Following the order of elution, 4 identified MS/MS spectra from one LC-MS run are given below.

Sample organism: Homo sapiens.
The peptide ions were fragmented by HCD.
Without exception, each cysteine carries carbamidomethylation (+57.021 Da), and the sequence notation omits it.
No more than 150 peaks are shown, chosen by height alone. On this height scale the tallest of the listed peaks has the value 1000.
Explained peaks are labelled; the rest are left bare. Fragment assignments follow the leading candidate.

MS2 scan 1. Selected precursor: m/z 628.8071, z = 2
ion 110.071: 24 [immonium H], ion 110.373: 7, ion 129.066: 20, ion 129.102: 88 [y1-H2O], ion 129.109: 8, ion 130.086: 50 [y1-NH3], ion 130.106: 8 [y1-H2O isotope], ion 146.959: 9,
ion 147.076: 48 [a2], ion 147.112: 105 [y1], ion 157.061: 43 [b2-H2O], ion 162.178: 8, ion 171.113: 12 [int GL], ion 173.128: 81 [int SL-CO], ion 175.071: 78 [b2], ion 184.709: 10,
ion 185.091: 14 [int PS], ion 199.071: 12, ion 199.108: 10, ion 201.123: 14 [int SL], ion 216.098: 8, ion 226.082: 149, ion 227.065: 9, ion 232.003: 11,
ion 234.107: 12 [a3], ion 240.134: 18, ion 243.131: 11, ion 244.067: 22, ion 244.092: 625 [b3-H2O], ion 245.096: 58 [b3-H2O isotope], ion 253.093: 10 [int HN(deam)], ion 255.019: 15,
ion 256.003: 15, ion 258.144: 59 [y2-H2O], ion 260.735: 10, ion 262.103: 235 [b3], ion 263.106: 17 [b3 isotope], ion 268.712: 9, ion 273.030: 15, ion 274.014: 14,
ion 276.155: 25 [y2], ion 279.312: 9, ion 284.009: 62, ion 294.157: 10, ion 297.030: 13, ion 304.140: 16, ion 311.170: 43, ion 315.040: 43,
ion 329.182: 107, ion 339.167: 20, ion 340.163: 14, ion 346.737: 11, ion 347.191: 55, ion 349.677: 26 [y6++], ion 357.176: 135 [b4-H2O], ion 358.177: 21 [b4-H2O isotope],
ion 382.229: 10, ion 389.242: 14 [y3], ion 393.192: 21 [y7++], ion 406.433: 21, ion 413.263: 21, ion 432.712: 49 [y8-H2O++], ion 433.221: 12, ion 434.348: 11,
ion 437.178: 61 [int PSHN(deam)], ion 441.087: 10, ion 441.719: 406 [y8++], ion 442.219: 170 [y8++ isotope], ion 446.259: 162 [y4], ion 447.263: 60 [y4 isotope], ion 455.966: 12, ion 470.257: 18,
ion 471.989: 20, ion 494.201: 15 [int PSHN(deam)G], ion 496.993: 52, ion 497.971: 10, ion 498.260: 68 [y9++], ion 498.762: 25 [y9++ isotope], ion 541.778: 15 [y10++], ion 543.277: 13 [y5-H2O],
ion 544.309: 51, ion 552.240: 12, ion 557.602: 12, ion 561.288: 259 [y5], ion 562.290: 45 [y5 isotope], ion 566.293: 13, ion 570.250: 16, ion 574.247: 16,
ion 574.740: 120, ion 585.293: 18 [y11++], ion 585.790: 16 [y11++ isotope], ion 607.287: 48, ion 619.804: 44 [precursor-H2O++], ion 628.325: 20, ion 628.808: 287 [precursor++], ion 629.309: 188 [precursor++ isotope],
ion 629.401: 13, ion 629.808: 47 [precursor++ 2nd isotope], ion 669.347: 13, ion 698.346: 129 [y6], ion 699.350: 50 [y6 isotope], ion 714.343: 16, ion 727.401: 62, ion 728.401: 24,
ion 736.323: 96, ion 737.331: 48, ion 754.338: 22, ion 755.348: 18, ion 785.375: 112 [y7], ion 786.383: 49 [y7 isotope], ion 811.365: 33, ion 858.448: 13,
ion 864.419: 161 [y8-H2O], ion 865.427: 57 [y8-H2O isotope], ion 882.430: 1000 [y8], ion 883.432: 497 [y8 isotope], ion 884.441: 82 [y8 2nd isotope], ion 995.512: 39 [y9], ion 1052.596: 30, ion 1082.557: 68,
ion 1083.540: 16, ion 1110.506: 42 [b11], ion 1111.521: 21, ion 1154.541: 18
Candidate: SSSLPSHN(deam)GLEK (prob. 0.99)
Modified residues: deamidation on N8; Formula: C52H85N15O21; Taxon: Homo sapiens

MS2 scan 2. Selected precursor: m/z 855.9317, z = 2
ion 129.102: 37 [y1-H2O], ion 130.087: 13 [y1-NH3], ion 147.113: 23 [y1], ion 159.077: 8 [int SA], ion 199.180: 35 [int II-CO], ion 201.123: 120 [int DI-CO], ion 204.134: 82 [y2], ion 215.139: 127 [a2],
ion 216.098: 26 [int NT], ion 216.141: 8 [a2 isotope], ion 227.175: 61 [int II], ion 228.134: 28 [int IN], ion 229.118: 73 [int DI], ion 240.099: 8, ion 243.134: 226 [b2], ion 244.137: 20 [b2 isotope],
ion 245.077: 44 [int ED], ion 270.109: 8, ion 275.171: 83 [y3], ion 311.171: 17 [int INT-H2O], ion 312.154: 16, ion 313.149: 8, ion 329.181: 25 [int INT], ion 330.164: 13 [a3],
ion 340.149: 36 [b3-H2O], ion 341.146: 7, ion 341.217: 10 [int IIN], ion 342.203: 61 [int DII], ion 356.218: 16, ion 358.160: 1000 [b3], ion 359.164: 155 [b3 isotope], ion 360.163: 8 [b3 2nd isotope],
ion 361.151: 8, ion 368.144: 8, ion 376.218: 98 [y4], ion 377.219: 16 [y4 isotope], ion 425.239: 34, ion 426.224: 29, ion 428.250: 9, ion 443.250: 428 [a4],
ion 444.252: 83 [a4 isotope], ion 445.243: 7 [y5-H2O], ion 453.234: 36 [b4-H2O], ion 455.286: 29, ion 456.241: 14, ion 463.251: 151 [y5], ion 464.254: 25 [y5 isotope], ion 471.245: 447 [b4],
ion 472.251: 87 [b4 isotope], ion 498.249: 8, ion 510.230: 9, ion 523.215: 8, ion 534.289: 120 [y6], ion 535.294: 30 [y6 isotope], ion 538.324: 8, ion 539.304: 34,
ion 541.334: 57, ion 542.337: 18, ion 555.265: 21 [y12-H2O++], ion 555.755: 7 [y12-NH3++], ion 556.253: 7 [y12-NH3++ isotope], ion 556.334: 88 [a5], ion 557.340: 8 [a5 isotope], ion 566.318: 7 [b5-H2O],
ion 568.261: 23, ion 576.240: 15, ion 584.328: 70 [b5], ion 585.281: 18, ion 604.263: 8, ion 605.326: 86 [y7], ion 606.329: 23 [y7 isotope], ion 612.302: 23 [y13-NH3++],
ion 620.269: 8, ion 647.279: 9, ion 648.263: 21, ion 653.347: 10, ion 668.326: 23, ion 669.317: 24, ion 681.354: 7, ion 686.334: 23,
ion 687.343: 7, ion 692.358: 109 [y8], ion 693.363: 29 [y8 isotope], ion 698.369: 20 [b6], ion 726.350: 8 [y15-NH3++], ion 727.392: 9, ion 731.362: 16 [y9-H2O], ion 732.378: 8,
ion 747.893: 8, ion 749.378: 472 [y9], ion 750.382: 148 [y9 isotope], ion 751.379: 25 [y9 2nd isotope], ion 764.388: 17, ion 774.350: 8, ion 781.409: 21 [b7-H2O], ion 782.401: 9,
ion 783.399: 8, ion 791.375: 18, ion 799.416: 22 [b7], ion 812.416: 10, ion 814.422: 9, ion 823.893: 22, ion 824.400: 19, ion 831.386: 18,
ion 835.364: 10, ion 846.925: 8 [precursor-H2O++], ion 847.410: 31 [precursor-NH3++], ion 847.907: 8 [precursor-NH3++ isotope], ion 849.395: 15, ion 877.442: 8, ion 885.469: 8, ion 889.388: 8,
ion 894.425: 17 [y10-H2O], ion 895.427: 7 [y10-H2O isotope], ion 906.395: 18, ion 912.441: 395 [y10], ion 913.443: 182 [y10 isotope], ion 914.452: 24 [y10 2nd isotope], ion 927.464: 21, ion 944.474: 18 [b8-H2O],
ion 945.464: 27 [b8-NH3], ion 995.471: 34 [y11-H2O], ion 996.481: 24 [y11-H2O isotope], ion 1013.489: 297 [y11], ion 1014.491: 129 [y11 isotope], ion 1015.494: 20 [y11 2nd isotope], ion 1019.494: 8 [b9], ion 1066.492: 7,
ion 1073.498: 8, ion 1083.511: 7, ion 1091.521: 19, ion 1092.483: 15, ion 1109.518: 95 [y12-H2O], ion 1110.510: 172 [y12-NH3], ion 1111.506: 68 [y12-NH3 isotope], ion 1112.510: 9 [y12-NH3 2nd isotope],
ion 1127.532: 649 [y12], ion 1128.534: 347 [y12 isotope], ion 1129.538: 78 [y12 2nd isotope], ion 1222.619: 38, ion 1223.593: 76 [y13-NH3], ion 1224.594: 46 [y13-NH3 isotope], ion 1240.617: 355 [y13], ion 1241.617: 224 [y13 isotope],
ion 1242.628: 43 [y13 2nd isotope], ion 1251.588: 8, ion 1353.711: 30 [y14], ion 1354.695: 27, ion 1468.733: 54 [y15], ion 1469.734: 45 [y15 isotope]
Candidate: LEDIINTYGSAASTAGK (prob. 0.99)
Modified residues: none; Formula: C73H119N19O28; Taxon: Homo sapiens

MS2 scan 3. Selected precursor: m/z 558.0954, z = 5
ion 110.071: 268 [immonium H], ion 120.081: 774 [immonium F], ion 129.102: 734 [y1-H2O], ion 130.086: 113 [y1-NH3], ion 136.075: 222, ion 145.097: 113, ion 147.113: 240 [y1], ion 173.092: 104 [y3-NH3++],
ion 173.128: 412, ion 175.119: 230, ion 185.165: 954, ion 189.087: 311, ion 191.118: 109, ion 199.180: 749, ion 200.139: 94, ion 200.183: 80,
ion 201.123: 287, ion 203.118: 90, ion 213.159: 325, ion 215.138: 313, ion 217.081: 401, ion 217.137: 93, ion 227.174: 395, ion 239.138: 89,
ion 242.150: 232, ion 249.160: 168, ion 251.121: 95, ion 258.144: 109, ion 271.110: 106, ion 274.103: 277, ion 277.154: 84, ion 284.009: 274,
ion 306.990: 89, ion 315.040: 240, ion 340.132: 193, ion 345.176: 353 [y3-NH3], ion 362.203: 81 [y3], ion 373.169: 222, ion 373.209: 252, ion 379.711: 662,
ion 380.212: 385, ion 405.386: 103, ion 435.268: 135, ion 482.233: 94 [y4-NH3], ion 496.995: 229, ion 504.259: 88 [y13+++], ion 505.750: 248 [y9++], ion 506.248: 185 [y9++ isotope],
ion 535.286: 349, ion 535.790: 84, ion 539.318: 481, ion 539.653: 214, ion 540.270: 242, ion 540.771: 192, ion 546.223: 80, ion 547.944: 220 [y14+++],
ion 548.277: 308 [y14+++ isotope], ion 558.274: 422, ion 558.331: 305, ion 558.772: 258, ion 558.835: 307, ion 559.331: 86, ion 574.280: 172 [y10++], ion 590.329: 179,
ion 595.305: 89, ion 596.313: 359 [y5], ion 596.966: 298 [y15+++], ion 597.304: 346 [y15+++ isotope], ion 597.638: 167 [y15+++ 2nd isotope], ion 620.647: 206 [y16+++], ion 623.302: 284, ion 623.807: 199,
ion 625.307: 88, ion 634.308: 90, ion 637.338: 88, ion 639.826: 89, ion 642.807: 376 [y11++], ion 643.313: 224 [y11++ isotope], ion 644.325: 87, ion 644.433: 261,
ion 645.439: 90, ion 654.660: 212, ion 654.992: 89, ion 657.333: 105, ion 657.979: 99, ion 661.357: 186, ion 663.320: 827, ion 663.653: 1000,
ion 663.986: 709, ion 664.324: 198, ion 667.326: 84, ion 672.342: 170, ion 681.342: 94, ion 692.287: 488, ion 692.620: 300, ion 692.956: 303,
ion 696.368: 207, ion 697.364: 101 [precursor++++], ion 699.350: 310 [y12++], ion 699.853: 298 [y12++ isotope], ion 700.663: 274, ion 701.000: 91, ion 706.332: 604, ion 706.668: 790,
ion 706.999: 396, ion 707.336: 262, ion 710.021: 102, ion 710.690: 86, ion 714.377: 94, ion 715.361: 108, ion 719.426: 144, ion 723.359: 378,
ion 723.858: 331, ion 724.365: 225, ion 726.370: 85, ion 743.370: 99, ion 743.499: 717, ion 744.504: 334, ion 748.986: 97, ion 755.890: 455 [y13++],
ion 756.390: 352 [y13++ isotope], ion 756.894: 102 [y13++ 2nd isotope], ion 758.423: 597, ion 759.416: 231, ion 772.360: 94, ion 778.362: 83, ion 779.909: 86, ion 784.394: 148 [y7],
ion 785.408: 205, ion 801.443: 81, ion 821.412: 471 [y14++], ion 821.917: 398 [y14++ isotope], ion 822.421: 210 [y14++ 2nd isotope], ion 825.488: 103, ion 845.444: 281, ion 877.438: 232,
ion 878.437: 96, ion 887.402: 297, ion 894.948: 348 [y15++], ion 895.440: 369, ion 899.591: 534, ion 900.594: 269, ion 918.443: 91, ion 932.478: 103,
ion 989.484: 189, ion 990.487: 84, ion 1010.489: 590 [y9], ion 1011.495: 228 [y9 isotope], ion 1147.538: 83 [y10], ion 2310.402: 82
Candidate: QTAVKNLATAFMIIHHPESTPHQSK (prob. 0.90)
Modified residues: none; Formula: C123H196N36O36S; Taxon: Homo sapiens

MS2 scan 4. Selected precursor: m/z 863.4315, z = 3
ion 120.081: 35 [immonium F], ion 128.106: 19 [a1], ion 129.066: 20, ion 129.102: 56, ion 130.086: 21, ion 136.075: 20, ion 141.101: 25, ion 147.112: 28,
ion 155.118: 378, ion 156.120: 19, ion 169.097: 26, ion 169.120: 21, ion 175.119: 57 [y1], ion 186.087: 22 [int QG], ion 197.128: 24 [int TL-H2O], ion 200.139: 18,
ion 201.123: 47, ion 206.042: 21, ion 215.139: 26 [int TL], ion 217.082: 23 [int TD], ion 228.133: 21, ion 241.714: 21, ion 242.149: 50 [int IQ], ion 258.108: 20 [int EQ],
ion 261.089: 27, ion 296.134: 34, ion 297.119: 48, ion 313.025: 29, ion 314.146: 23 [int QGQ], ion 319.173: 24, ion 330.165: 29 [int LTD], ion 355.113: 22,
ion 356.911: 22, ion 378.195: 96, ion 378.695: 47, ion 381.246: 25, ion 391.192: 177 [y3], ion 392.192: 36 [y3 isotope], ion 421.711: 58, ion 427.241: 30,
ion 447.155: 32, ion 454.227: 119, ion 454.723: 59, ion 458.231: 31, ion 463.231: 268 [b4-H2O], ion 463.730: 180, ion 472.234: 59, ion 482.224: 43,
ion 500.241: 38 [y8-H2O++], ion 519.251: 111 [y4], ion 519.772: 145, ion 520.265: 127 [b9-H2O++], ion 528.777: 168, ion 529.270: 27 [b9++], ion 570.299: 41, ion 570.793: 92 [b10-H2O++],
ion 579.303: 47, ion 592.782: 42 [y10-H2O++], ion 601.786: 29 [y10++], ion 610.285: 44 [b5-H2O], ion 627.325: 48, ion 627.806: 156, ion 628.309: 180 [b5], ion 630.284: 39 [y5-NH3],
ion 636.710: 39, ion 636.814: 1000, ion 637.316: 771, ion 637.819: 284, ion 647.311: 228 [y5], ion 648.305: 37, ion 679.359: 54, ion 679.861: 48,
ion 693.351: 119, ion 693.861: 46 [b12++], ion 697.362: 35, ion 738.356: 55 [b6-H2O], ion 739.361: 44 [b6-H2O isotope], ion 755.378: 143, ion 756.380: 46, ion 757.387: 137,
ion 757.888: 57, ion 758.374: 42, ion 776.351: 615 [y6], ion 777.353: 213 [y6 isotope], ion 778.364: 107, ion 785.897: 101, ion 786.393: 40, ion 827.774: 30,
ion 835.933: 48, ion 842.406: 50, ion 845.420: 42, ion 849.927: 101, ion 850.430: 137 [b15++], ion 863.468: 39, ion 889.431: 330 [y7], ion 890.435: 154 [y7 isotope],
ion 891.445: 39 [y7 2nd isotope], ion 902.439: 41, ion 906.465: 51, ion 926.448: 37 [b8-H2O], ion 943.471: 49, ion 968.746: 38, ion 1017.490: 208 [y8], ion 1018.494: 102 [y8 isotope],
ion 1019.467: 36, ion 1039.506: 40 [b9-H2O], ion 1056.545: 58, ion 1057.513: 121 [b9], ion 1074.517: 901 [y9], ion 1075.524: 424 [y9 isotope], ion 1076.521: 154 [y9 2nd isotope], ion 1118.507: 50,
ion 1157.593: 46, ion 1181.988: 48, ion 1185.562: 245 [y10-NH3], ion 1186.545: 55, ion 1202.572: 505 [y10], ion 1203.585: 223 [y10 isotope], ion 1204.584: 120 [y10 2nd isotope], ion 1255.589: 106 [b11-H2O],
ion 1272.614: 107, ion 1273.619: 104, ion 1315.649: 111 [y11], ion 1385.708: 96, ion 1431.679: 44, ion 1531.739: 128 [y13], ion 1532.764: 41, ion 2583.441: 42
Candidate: (ac)-ITSHFQSTLTDIQGQIEQQSER (prob. 0.90)
Modified residues: acetylation on the N-terminus; Formula: C109H174N32O41; Taxon: Homo sapiens